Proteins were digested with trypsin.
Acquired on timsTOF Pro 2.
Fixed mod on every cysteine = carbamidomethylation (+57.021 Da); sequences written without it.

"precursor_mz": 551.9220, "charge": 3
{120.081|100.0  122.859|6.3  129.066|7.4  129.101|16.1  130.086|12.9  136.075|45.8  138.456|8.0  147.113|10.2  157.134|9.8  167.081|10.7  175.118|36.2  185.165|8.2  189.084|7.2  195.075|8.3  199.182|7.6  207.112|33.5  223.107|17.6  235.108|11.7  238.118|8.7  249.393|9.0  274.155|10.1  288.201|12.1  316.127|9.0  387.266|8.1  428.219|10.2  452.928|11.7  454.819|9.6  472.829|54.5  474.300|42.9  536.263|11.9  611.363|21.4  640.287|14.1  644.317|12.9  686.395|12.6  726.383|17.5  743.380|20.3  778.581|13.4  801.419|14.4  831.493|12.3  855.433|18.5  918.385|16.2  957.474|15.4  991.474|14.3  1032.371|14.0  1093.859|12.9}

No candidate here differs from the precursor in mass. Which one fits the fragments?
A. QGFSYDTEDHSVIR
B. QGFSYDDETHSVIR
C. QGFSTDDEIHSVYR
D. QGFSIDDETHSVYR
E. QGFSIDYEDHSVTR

Answer: A (QGFSYDTEDHSVIR). Totals of matched b and y ions: 9 for A, 6 for B, 1 for C, 1 for D and 1 for E.

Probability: 99%
Ions assigned: 120.081 [F immonium] | 136.075 [Y immonium] | 175.118 [y(1)] | 207.112 [internal FS-CO] | 235.108 [internal FS] | 288.201 [y(2)] | 316.127 [b(3)-NH3] | 387.266 [y(3)] | 428.219 [y(7) 2+] | 474.300 [y(4)] | 536.263 [y(9) 2+] | 611.363 [y(5)] | 726.383 [y(6)] | 855.433 [y(7)]